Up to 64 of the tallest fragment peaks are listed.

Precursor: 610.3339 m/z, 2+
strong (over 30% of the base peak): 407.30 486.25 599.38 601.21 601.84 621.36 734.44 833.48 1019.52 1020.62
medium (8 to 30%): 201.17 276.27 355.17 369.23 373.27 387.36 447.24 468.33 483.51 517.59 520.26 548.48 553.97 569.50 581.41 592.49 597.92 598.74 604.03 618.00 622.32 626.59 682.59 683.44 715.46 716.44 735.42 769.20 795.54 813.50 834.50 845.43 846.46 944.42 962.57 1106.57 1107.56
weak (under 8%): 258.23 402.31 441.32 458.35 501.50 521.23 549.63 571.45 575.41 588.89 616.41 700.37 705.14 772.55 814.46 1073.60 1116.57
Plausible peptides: {"LSGEVLTLMEK": "99%"}
Mods: none; Intensity explained: 67%; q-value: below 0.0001
Matched peaks:
201.17 b2
276.27 y2
369.23 b4-H2O
407.30 y3
458.35 a5
468.33 b5-H2O
486.25 b5
520.26 y4
521.23 y4+i
553.97 y10^2
571.45 a6
581.41 b6-H2O
599.38 b6
601.21 prec-H2O^2
621.36 y5
622.32 y5+i
700.37 b7
734.44 y6
735.42 y6+i
795.54 b8-H2O
813.50 b8
814.46 b8+i
833.48 y7
834.50 y7+i
962.57 y8
1019.52 y9
1020.62 y9+i
1073.60 b10
1106.57 y10
1107.56 y10+i

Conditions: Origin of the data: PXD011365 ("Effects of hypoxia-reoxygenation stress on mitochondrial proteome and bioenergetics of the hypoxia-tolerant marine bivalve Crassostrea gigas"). Taxon: Magallana gigas. Sample conditions: material: gill mitochondria; extract: phosphoprotein-enriched mitochondrial proteins. The digest was prepared with trypsin. Fragment tolerance: 0.5 m/z.